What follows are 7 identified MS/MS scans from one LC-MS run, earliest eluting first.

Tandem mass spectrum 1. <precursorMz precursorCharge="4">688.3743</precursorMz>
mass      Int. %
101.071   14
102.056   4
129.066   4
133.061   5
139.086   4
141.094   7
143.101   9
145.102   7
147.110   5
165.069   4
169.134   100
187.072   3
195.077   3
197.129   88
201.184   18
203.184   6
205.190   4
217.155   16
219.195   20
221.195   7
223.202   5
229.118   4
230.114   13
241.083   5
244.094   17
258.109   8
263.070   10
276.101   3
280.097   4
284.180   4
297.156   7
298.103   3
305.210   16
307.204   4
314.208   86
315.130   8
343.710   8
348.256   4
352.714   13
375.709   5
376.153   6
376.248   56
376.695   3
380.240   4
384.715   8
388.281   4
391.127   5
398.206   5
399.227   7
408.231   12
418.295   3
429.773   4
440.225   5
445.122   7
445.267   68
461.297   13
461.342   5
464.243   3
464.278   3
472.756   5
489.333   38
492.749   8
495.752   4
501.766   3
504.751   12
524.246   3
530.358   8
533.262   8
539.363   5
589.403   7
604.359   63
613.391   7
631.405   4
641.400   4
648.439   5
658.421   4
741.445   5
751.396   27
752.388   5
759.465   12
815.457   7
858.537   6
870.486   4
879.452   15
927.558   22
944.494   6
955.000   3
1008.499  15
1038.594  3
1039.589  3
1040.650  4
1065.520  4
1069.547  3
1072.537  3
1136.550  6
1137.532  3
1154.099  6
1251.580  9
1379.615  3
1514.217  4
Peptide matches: {"[iTRAQ8plex]-ALDM[Oxidation]QEGADQPK[iTRAQ8plex]TQVSIPVV": "99%"}
Theoretical neutral mass: 2749.4782 Da
Share of listed intensity explained: 43%
Explained peaks: [(101.071, "imm Q"), (102.056, "imm E"), (217.155, "y2"), (244.094, "int. GAD"), (258.109, "int. EGA"), (305.210, "intact tag"), (314.208, "y3"), (315.130, "int. QEG"), (348.256, "a1"), (376.153, "int. LDM[Oxidation]"), (376.248, "b1"), (391.127, "int. DM[Oxidation]Q"), (461.342, "a2"), (489.333, "b2"), (604.359, "b3"), (613.391, "y6"), (631.405, "int. PK[iTRAQ8plex]T"), (658.421, "int. QPK[iTRAQ8plex]"), (741.445, "y7"), (751.396, "b4"), (752.388, "b4 13C"), (759.465, "int. QPK[iTRAQ8plex]T"), (815.457, "b5-CH4SO"), (858.537, "int. PK[iTRAQ8plex]TQV"), (879.452, "b5"), (944.494, "b6-CH4SO"), (955.000, "b12++"), (1008.499, "b6"), (1065.520, "b7"), (1069.547, "b14++"), (1136.550, "b8"), (1154.099, "b16-NH3++"), (1251.580, "b9"), (1379.615, "b10")]

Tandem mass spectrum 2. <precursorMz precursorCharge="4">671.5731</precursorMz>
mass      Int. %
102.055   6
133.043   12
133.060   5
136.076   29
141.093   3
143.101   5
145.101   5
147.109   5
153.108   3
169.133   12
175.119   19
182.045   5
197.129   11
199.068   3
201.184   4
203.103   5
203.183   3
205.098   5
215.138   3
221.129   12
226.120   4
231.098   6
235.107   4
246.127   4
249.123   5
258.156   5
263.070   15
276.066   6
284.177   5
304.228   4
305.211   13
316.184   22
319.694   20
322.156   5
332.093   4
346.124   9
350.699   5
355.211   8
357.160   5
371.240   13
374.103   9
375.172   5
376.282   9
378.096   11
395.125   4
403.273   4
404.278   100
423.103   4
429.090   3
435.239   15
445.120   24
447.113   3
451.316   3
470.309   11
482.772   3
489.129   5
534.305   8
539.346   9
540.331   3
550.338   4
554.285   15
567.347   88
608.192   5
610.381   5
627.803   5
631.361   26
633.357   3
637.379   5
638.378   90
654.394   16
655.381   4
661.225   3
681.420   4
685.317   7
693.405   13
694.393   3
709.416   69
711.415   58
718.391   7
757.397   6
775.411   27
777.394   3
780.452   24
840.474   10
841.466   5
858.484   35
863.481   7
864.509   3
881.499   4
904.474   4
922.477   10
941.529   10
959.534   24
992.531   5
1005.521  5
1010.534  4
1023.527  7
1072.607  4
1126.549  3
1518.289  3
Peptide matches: {"[iTRAQ8plex]-VYAAATEDM[Oxidation]DC[Carbamidomethyl]LTFGSPVLM[Oxidation]R": "99%"}
Theoretical neutral mass: 2682.2646 Da
Share of listed intensity explained: 78%
Explained peaks: [(102.055, "imm E"), (133.043, "imm C(cam)"), (136.076, "imm Y"), (169.133, "int. PV-CO"), (175.119, "y1"), (197.129, "int. PV"), (203.103, "int. TE-CO"), (205.098, "int. FG"), (215.138, "int. LT"), (221.129, "int. TF-CO"), (231.098, "int. TE"), (235.107, "int. YA"), (249.123, "int. TF"), (258.156, "y2-CH4SO"), (263.070, "int. DM[Oxidation]"), (276.066, "int. DC[Carbamidomethyl]"), (305.211, "intact tag"), (316.184, "y5++"), (322.156, "y2"), (346.124, "int. TED"), (350.699, "y6-H2O++"), (357.160, "int. C[Carbamidomethyl]LT-H2O"), (371.240, "y3-CH4SO"), (375.172, "int. C[Carbamidomethyl]LT"), (376.282, "a1"), (378.096, "int. DM[Oxidation]D"), (404.278, "b1"), (423.103, "int. M[Oxidation]DC[Carbamidomethyl]"), (435.239, "y3"), (470.309, "y4-CH4SO"), (534.305, "y4"), (539.346, "a2"), (567.347, "b2"), (610.381, "a3"), (631.361, "y5"), (638.378, "b3"), (654.394, "y6-CH4SO"), (681.420, "a4"), (709.416, "b4"), (711.415, "y7-CH4SO"), (718.391, "y6"), (757.397, "y7-H2O"), (775.411, "y7"), (780.452, "b5"), (858.484, "y8-CH4SO"), (863.481, "b6-H2O"), (881.499, "b6"), (904.474, "y8-H2O"), (922.477, "y8"), (959.534, "y9-CH4SO"), (992.531, "b7-H2O"), (1005.521, "y9-H2O"), (1010.534, "b7"), (1023.527, "y9"), (1072.607, "y10-CH4SO")]

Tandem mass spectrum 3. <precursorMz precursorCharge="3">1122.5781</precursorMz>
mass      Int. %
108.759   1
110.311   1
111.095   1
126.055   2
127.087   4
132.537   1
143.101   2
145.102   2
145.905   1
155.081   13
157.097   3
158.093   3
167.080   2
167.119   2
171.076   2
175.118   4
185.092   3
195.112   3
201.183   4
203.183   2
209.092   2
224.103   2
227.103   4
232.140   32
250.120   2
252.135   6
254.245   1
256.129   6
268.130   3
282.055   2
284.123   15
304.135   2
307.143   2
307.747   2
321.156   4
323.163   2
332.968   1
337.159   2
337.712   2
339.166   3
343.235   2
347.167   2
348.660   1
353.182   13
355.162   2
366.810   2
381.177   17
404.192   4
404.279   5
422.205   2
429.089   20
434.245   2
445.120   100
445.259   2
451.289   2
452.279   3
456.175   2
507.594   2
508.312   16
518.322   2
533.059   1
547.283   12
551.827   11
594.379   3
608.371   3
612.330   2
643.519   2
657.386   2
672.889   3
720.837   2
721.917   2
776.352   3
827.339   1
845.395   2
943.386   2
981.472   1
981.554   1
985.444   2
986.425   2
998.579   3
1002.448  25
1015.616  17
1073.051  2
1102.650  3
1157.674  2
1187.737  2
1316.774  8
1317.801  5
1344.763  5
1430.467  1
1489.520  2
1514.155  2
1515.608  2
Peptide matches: {"[iTRAQ8plex]-VNRLLDSLEPPGEPGPSTSIPENDTVDGR": "90%"}
Theoretical neutral mass: 3364.7053 Da
Share of listed intensity explained: 42%
Explained peaks: [(158.093, "y1-NH3"), (175.118, "y1"), (232.140, "y2"), (252.135, "int. PPG"), (284.123, "int. PGE"), (337.712, "b3++"), (339.166, "int. PGPS"), (347.167, "y3"), (381.177, "int. EPPG"), (404.279, "b1"), (456.175, "int. PEND"), (508.312, "b6++"), (518.322, "b2"), (547.283, "y5"), (551.827, "b7++"), (608.371, "b8++"), (672.889, "b9++"), (776.352, "y7"), (998.579, "b6-NH3"), (1002.448, "y9"), (1015.616, "b6"), (1102.650, "b7"), (1316.774, "a9"), (1344.763, "b9")]

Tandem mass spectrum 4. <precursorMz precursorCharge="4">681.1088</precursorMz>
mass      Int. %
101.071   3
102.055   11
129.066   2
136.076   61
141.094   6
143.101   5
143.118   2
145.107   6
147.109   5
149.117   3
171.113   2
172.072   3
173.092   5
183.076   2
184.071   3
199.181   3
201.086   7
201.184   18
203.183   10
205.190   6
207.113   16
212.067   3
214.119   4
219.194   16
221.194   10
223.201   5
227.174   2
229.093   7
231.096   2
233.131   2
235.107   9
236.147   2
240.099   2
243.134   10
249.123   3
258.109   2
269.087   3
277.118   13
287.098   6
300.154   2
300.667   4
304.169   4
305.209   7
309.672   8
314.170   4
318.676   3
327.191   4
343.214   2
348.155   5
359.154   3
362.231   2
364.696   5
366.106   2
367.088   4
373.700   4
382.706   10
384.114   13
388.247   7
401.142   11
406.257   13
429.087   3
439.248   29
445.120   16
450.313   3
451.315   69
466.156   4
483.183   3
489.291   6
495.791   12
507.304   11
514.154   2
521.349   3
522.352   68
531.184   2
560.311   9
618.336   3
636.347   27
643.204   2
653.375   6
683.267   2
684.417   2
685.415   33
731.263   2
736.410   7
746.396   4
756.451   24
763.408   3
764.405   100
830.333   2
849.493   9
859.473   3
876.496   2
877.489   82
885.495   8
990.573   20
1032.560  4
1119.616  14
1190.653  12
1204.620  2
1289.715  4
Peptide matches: {"[iTRAQ8plex]-TTEQLIEAVNNGDFEAYAK[iTRAQ8plex]": "99%"}
Theoretical neutral mass: 2720.4118 Da
Share of listed intensity explained: 72%
Explained peaks: [(101.071, "imm Q"), (102.055, "imm E"), (136.076, "imm Y"), (143.118, "int. AV-CO"), (171.113, "int. AV"), (172.072, "int. NG"), (173.092, "int. EA-CO"), (183.076, "int. EA-H2O"), (199.181, "int. LI-CO"), (201.086, "int. EA"), (207.113, "int. AY-CO"), (214.119, "int. VN"), (227.174, "int. LI"), (229.093, "int. NN"), (231.096, "int. TE"), (235.107, "int. AY"), (240.099, "int. EQ-H2O"), (243.134, "int. IE"), (249.123, "int. FE-CO"), (258.109, "int. EQ"), (277.118, "int. FE"), (287.098, "int. NGD"), (300.154, "int. EAV"), (305.209, "intact tag"), (314.170, "int. IEA"), (343.214, "y3++"), (348.155, "int. FEA"), (359.154, "int. TEQ"), (401.142, "int. NNGD"), (406.257, "b1"), (451.315, "y1"), (489.291, "b2-H2O"), (507.304, "b2"), (522.352, "y2"), (618.336, "b3-H2O"), (636.347, "b3"), (685.415, "y3"), (736.410, "a4"), (746.396, "b4-H2O"), (756.451, "y4"), (764.405, "b4"), (849.493, "a5"), (859.473, "b5-H2O"), (877.489, "b5"), (885.495, "y5"), (990.573, "b6"), (1032.560, "y6"), (1119.616, "b7"), (1190.653, "b8"), (1204.620, "y8"), (1289.715, "b9")]

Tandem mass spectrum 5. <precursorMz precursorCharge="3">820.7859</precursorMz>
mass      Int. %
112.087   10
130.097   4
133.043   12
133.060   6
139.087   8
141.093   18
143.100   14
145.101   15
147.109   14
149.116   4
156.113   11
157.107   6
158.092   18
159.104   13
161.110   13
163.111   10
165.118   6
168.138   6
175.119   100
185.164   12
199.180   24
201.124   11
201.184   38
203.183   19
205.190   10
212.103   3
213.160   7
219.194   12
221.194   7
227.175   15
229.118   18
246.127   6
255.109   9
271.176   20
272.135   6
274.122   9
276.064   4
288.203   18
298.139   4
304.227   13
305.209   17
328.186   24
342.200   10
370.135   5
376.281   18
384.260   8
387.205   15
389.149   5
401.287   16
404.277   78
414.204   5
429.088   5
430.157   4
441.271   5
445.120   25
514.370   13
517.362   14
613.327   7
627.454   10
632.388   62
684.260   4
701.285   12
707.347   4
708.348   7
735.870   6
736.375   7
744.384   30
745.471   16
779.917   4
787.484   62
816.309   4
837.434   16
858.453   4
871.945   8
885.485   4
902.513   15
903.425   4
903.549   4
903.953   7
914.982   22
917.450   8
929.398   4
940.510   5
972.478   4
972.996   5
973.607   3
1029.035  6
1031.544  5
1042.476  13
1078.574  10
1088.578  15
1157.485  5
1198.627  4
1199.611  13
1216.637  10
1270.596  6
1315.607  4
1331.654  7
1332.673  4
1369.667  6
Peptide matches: {"[iTRAQ8plex]-VIDLIDRDQGEDC[Carbamidomethyl]LLLLR": "99%"}
Theoretical neutral mass: 2459.3361 Da
Share of listed intensity explained: 64%
Explained peaks: [(112.087, "imm R-NH3"), (133.043, "imm C(cam)"), (157.107, "y1-H2O"), (158.092, "y1-NH3"), (175.119, "y1"), (199.180, "int. LI-CO"), (201.124, "int. ID-CO"), (227.175, "int. LI"), (229.118, "int. ID"), (246.127, "int. C[Carbamidomethyl]L-CO"), (271.176, "y2-NH3"), (272.135, "int. DR"), (274.122, "int. C[Carbamidomethyl]L"), (276.064, "int. DC[Carbamidomethyl]"), (288.203, "y2"), (305.209, "intact tag"), (342.200, "int. IDL"), (376.281, "a1"), (384.260, "y3-NH3"), (387.205, "int. C[Carbamidomethyl]LL"), (389.149, "int. DC[Carbamidomethyl]L"), (401.287, "y3"), (404.277, "b1"), (430.157, "int. DQGE"), (514.370, "y4"), (517.362, "b2"), (627.454, "y5"), (632.388, "b3"), (735.870, "y12-NH3++"), (736.375, "y12-NH3++ 13C"), (744.384, "y12++"), (745.471, "b4"), (779.917, "b11++"), (787.484, "y6"), (837.434, "b12++"), (858.453, "y14++"), (885.485, "y7-NH3"), (902.513, "y7"), (914.982, "y15++"), (917.450, "b13++"), (972.478, "y16++"), (1029.035, "y17++"), (1031.544, "y8"), (1078.574, "b16-NH3++"), (1088.578, "y9"), (1198.627, "y10-H2O"), (1199.611, "y10-NH3"), (1216.637, "y10"), (1331.654, "y11"), (1332.673, "y11 13C")]

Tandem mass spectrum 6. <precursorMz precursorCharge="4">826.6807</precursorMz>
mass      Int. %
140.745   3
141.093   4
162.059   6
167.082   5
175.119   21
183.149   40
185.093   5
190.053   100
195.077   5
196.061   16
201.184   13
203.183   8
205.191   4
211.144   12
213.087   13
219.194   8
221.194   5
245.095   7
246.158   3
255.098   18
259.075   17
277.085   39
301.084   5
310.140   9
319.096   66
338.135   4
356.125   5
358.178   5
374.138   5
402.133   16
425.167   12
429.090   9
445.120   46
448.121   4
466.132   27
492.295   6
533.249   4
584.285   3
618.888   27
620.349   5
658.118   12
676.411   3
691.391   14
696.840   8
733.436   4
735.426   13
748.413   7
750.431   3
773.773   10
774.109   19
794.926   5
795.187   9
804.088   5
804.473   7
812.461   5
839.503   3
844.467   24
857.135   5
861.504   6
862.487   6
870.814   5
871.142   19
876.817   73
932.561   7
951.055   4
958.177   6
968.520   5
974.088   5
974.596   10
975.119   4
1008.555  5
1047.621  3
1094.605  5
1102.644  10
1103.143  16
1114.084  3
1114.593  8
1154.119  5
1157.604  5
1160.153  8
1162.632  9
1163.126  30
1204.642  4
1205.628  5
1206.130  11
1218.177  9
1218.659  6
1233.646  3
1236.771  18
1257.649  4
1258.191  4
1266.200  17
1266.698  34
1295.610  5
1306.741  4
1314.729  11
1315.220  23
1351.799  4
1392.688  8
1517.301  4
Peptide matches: {"[Acetyl]-M[Oxidation]EM[Oxidation]PLPPDDQELRNVIDK[iTRAQ8plex]LAQFVAR": "99%"}
Theoretical neutral mass: 3302.6946 Da
Share of listed intensity explained: 66%
Explained peaks: [(162.059, "a1"), (175.119, "y1"), (183.149, "int. PL-CO"), (185.093, "int. PD-CO"), (190.053, "b1"), (211.144, "int. PL"), (213.087, "int. PD"), (245.095, "int. M[Oxidation]P"), (246.158, "y2"), (255.098, "b2-CH4SO"), (259.075, "int. EM[Oxidation]-H2O"), (277.085, "int. EM[Oxidation]"), (301.084, "b2-H2O"), (310.140, "int. PPD"), (319.096, "b2"), (356.125, "int. EM[Oxidation]P-H2O"), (358.178, "int. M[Oxidation]PL"), (374.138, "int. EM[Oxidation]P"), (402.133, "b3-CH4SO"), (425.167, "int. PPDD"), (448.121, "b3-H2O"), (466.132, "b3"), (492.295, "y4"), (618.888, "y8++"), (620.349, "y5"), (676.411, "y9++"), (691.391, "y6"), (735.426, "y16+++"), (773.773, "y17+++"), (774.109, "y17+++ 13C"), (804.473, "y7"), (839.503, "y12++"), (844.467, "y19+++"), (876.817, "y20+++"), (974.088, "y14++"), (974.596, "y14++ 13C"), (1102.644, "y16++"), (1103.143, "y16++ 13C"), (1160.153, "y17++"), (1236.771, "y8"), (1266.200, "y19++"), (1266.698, "y19++ 13C"), (1314.729, "y20++"), (1315.220, "y20++ 13C"), (1351.799, "y9")]

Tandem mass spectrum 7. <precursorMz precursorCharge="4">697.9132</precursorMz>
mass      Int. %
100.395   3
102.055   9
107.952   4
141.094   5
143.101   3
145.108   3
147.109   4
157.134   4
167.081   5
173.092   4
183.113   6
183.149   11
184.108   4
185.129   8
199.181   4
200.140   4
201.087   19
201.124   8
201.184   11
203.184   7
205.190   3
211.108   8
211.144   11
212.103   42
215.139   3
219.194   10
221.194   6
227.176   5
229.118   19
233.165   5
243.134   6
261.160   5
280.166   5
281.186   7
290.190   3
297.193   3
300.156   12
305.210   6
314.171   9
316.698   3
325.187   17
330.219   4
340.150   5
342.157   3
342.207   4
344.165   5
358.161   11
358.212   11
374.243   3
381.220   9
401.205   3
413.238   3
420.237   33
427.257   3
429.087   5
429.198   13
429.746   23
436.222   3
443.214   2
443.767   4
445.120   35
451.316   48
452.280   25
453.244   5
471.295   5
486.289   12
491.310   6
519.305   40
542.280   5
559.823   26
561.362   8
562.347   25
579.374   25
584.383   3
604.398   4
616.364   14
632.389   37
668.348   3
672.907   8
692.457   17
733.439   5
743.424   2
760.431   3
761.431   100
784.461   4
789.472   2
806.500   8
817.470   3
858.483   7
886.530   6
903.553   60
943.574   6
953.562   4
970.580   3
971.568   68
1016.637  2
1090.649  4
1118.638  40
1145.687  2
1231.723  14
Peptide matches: {"[iTRAQ8plex]-DVIEPLFLLAEVEIPNIQK[iTRAQ8plex]": "99%"}
Theoretical neutral mass: 2787.6247 Da
Share of listed intensity explained: 77%
Explained peaks: [(102.055, "imm E"), (157.134, "int. LA-CO"), (173.092, "int. AE-CO"), (183.149, "int. PL-CO"), (184.108, "int. PN-CO"), (185.129, "int. LA"), (199.181, "int. LL-CO"), (201.087, "int. AE"), (201.124, "int. EV-CO"), (211.108, "int. EV-H2O"), (211.144, "int. PL"), (212.103, "int. PN"), (215.139, "int. IE-CO"), (227.176, "int. LL"), (229.118, "int. EV"), (233.165, "int. LF-CO"), (243.134, "int. IE"), (261.160, "int. LF"), (290.190, "y2++"), (300.156, "int. AEV"), (305.210, "intact tag"), (314.171, "int. LAE"), (325.187, "int. IPN"), (340.150, "int. EVE-H2O"), (358.161, "int. EVE"), (358.212, "int. PLF"), (374.243, "int. LFL"), (413.238, "int. LAEV"), (420.237, "b1"), (427.257, "int. LLAE"), (429.198, "int. AEVE"), (443.767, "y5-NH3++"), (451.316, "y1"), (452.280, "y5++"), (453.244, "int. PNIQ"), (471.295, "int. PLFL"), (491.310, "a2"), (519.305, "b2"), (561.362, "y2-H2O"), (562.347, "y2-NH3"), (579.374, "y2"), (584.383, "int. PLFLL"), (604.398, "a3"), (632.389, "b3"), (692.457, "y3"), (733.439, "a4"), (743.424, "b4-H2O"), (761.431, "b4"), (789.472, "y4-NH3"), (806.500, "y4"), (858.483, "b5"), (886.530, "y5-NH3"), (903.553, "y5"), (943.574, "a6"), (953.562, "b6-H2O"), (971.568, "b6"), (1016.637, "y6"), (1090.649, "a7"), (1118.638, "b7"), (1145.687, "y7"), (1231.723, "b8")]

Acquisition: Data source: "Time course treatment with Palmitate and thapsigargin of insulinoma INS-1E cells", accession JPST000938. The sample was prepared from Rattus rattus. Sample details: material: INS-1E insulinoma cells; strain: INS-1E. Digestion protease: trypsin. Setup: LTQ Orbitrap Velos, HCD.